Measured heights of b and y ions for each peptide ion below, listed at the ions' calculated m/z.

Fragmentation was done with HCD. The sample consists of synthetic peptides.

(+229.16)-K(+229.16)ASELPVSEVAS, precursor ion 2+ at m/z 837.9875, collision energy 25
(1399.820) 0.01 [b9]
(1183.745) 0.03 [b7]
(987.624) 0.10 [b5]
(874.540) 0.04 [b4]
(801.435) 0.01 [y8]
(785.466) 0.77 [b11²⁺]
(749.948) 1.00 [b10²⁺]
(700.414) 0.70 [b9²⁺]
(688.351) 0.08 [y7]
(635.892) 0.10 [b8²⁺]
(592.376) 0.17 [b7²⁺]
(587.428) 0.01 [b1]
(542.842) 0.04 [b6²⁺]
(492.230) 0.01 [y5]
(276.155) 0.02 [y3]
(177.087) 0.01 [y2]

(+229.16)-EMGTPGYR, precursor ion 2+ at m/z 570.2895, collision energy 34
(965.460) 0.17 [b7]
(802.397) 0.31 [b6]
(781.366) 0.27 [y7]
(650.326) 0.15 [y6]
(648.322) 0.83 [b4]
(593.304) 0.04 [y5]
(547.275) 0.20 [b3]
(492.257) 0.28 [y4]
(490.253) 0.17 [b2]
(395.204) 0.02 [y3]
(359.213) 0.57 [b1]
(338.182) 0.04 [y2]
(175.119) 1.00 [y1]

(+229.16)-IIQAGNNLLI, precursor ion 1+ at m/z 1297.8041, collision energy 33
(1166.709) 0.53 [b9]
(1053.625) 0.82 [b8]
(940.541) 0.86 [b7]
(826.498) 0.38 [b6]
(712.456) 0.26 [b5]
(655.434) 0.58 [b4]
(584.397) 1.00 [b3]
(456.338) 0.71 [b2]
(343.254) 0.71 [b1]

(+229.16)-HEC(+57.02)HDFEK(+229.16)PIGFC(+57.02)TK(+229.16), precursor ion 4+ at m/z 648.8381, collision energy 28
(1051.581) 0.20 [y7]
(978.496) 0.06 [b12²⁺]
(969.021) 0.03 [y12²⁺]
(954.528) 0.03 [y6]
(904.961) 0.08 [b11²⁺]
(900.492) 0.37 [y11²⁺]
(876.451) 0.07 [b10²⁺]
(842.978) 0.48 [y10²⁺]
(841.444) 0.31 [y5]
(793.361) 0.03 [b4]
(784.422) 0.09 [y4]
(771.382) 0.32 [b8²⁺]
(769.444) 0.27 [y9²⁺]
(742.708) 0.03 [y14³⁺]
(739.692) 0.03 [b14³⁺]
(706.010) 0.11 [b13³⁺]
(704.923) 0.28 [y8²⁺]
(699.694) 0.21 [y13³⁺]
(656.302) 0.22 [b3]
(652.666) 0.33 [b12³⁺]
(646.350) 0.16 [y12³⁺]
(637.354) 0.43 [y3]
(603.643) 0.26 [b11³⁺]
(592.753) 0.26 [b7²⁺]
(584.636) 0.41 [b10³⁺]
(546.941) 0.13 [b9³⁺]
(528.232) 0.18 [b6²⁺]
(526.294) 0.23 [y7²⁺]
(514.591) 0.85 [b8³⁺]
(496.272) 0.26 [b2]
(477.323) 0.42 [y2]
(454.698) 1.00 [b5²⁺]
(397.184) 0.23 [b4²⁺]
(392.715) 0.04 [y4²⁺]
(376.276) 0.22 [y1]
(367.229) 0.06 [b1]
(328.655) 0.03 [b3²⁺]
(319.181) 0.14 [y3²⁺]
(239.165) 0.01 [y2²⁺]

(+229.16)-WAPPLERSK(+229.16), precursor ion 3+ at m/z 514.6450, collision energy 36
(1126.678) 0.06 [y8]
(1055.641) 0.14 [y7]
(958.588) 0.07 [y6]
(923.519) 0.06 [b6]
(794.476) 0.09 [b5]
(619.409) 0.02 [y3]
(584.339) 0.07 [b3]
(583.830) 0.02 [b8²⁺]
(563.843) 0.47 [y8²⁺]
(540.314) 0.09 [b7²⁺]
(528.324) 0.66 [y7²⁺]
(487.287) 1.00 [b2]
(479.798) 0.04 [y6²⁺]
(463.308) 0.30 [y2]
(416.250) 0.27 [b1]
(376.276) 0.14 [y1]
(374.729) 0.03 [y4²⁺]
(310.208) 0.26 [y3²⁺]

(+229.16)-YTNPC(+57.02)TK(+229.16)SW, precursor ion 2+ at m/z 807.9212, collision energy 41
(1222.609) 0.14 [y8]
(1121.561) 0.13 [y7]
(1007.518) 0.88 [y6]
(966.455) 0.14 [b6]
(910.465) 0.17 [y5]
(865.408) 0.17 [b5]
(750.435) 0.33 [y4]
(705.876) 0.05 [b8²⁺]
(705.377) 0.08 [b4]
(662.360) 0.07 [b7²⁺]
(649.387) 0.35 [y3]
(608.324) 1.00 [b3]
(494.281) 0.67 [b2]
(393.234) 0.96 [b1]

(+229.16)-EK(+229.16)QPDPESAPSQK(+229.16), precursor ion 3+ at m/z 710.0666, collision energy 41
(1284.663) 0.03 [y10]
(1072.584) 0.19 [y8]
(1056.609) 0.11 [b5]
(975.531) 0.02 [y7]
(846.488) 0.10 [y6]
(844.529) 0.07 [b3]
(759.456) 0.07 [y5]
(720.890) 0.01 [b9²⁺]
(716.471) 0.05 [b2]
(688.419) 0.46 [y4]
(685.372) 0.04 [b8²⁺]
(641.856) 0.08 [b7²⁺]
(591.366) 0.13 [y3]
(577.335) 0.01 [b6²⁺]
(528.808) 1.00 [b5²⁺]
(504.334) 0.09 [y2]
(471.295) 0.03 [b4²⁺]
(422.768) 0.17 [b3²⁺]
(376.276) 0.14 [y1]
(359.213) 0.05 [b1]
(358.739) 0.05 [b2²⁺]
(344.713) 0.02 [y4²⁺]

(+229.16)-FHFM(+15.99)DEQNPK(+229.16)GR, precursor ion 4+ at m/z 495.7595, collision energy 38
(800.494) 0.01 [y5]
(733.867) 0.03 [y10²⁺]
(686.451) 0.02 [y4]
(661.366) 0.07 [b3]
(660.332) 0.12 [y9²⁺]
(647.790) 0.01 [b8²⁺]
(590.768) 0.02 [b7²⁺]
(586.815) 0.65 [y8²⁺]
(535.266) 0.05 [y11³⁺]
(529.301) 0.43 [y7²⁺]
(526.739) 0.06 [b6²⁺]
(514.298) 1.00 [b2]
(489.580) 0.02 [y10³⁺]
(464.780) 0.23 [y6²⁺]
(462.218) 0.09 [b5²⁺]
(404.704) 0.05 [b4²⁺]
(400.751) 0.11 [y5²⁺]
(377.239) 0.52 [b1]
(343.729) 0.21 [y4²⁺]
(331.187) 0.16 [b3²⁺]
(295.203) 0.01 [y3²⁺]
(257.652) 0.33 [b2²⁺]
(232.140) 0.04 [y2]
(175.119) 0.07 [y1]

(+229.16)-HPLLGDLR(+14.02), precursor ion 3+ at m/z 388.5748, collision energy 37
(700.435) 0.05 [y6]
(587.351) 0.15 [y5]
(577.366) 0.04 [b3]
(474.267) 0.10 [y4]
(464.282) 0.04 [b2]
(417.246) 0.02 [y3]
(367.229) 1.00 [b1]
(302.219) 0.80 [y2]
(232.645) 0.05 [b2²⁺]
(189.135) 0.17 [y1]
(184.118) 0.08 [b1²⁺]